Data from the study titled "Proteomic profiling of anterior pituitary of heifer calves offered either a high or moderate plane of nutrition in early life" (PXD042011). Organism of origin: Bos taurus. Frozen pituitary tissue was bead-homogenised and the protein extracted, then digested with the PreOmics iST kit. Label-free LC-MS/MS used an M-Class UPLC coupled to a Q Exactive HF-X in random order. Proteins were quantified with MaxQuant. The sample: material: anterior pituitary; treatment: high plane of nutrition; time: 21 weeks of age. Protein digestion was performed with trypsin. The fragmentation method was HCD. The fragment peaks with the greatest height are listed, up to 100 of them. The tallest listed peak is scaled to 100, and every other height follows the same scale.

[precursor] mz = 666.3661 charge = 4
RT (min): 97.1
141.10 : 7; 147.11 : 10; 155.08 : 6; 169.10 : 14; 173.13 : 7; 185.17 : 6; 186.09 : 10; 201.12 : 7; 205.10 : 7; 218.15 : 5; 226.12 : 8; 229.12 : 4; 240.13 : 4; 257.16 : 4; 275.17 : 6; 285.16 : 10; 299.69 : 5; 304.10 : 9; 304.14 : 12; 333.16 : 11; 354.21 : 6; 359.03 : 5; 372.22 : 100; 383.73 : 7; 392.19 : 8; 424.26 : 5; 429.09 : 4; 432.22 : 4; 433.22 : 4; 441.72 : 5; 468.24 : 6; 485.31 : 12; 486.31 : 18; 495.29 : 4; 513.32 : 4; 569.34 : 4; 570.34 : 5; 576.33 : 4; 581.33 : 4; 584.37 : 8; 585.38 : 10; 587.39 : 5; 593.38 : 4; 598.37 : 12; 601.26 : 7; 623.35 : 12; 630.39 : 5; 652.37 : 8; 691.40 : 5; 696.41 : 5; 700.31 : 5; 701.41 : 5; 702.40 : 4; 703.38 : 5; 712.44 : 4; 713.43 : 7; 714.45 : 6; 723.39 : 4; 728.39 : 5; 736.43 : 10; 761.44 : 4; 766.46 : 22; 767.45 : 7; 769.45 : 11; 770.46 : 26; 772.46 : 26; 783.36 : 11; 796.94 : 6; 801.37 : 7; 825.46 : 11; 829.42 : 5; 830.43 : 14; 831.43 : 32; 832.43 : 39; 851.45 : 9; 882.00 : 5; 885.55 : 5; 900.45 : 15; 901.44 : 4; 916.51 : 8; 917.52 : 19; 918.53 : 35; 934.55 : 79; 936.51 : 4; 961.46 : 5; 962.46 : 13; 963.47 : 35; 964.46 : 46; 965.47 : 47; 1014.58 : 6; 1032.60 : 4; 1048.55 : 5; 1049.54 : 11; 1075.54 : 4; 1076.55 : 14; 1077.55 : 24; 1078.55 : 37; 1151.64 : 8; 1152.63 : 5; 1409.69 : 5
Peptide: NKDDQVTVIGAGVTLHEALAAADLLK
Conf.: 0.90
PTMs: none
Formula: C116H196N32O39
Theoretical neutral mass: 2661.4337 Da
Matched intensity: 11%
Cleavages seen: 12 of 25
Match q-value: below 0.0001
Source protein: Transketolase (TKT, Q6B855)
Position in protein: 498-523
Measured neutral mass: 2661.435 Da
Order not shown by the fragments: N1-Q5, V6-T7, G12-L15, A18-L19, A21-L25
Peak identities:
147.11  y(1)
226.12  b(2)-17
392.19  b(7)-18^2+
441.72  b(8)-18^2+
576.33  y(11)^2+
601.26  b(5)
630.39  y(6)
701.41  y(7)
761.44  y(15)^2+
783.36  b(7)-18
796.94  y(16)^2+
801.37  b(7)
825.46  y(17)^2+
882.00  y(18)^2+
885.55  y(9)
900.45  b(8)
1014.58  y(10)
1151.64  y(11)